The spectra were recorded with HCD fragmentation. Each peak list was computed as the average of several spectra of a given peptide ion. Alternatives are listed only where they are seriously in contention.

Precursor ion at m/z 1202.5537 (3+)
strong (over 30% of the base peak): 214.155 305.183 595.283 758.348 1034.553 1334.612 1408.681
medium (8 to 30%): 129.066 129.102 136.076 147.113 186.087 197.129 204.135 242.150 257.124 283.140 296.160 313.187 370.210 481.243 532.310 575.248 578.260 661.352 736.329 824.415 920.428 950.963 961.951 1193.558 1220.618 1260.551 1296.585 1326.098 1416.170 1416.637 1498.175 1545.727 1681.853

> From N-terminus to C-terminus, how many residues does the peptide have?
Number of residues: 31.

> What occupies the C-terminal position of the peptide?
K, that is, lysine.

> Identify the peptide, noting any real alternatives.
QLAGQNYYPGQYEFQC(cam)LHGMGEPLYEQVTGK
P(correct): 0.99

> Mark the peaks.
147.113 (y1), 204.135 (y2), 305.183 (y3), 532.310 (y5), 661.352 (y6), 824.415 (y7), 1034.553 (y9), 1220.618 (y11), 1408.681 (y13), 1545.727 (y14), 1334.612 (y23++), 242.150 (b2), 313.187 (b3), 370.210 (b4), 129.102 (y1-H2O), 296.160 (b3-NH3), 481.243 (b5-NH3), 595.283 (b6-NH3), 758.348 (b7-NH3), 920.428 (b8-H2O), 214.155 (a2), 129.066 (AG internal), 186.087 (GQ internal), 257.124 (AGQ internal), 283.140 (PGQ internal), 575.248 (PGQYE internal), 136.076 (imm. Y)

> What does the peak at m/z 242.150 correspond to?
m/z 242.150 corresponds to b2, i.e. the first 2 residues (QL), charge 1+.